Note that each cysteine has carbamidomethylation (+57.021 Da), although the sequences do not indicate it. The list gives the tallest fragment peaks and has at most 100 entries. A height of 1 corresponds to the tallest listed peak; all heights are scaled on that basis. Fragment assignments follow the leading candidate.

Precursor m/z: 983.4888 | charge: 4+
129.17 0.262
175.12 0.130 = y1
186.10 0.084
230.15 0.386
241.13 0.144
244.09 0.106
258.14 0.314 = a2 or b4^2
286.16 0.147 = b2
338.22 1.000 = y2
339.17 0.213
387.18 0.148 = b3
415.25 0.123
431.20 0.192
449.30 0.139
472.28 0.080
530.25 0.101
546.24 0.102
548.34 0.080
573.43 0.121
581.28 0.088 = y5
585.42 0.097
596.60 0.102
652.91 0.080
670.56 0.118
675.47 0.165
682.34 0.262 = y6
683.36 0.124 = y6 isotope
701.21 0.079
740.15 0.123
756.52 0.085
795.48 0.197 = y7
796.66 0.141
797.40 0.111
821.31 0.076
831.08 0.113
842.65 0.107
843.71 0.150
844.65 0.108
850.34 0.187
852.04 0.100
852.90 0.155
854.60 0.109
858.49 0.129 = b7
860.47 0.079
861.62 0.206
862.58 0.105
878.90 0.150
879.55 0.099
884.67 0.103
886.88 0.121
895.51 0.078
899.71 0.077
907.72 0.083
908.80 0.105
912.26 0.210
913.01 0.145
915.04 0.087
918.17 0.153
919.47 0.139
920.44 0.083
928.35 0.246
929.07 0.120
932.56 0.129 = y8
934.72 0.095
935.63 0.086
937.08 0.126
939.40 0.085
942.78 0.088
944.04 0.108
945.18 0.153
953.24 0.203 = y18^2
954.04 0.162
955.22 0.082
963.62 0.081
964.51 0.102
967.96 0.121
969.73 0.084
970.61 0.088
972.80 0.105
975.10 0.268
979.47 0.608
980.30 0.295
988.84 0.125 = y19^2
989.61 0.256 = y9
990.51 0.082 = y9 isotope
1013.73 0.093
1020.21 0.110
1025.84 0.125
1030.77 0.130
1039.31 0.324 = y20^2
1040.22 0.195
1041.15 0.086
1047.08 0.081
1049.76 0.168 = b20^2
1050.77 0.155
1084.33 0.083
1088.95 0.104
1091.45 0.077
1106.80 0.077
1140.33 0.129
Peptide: WVTKPMDQLGLDGKDAVTAAIQNESATTGHLTGADYR
Est. probability: 0.99
Molecular formula: C169H268N48O58S | Monoisotopic mass: 3929.9218 Da | Explained intensity: 26% | Cleavages seen: 14 of 36 | Residues whose order the peaks leave open: W1-V2, K4-D7, Q8-V17, I21-T28, G33-D35

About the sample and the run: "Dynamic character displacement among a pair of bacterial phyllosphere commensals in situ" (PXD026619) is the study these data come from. Organisms in this study: Rhizobium sp. Leaf68 and Sphingomonas sp. Leaf257. For digestion, trypsin was used. MS2 spectra: HCD, acquired on Orbitrap Fusion. Expect fragment mass errors of up to 0.5 m/z.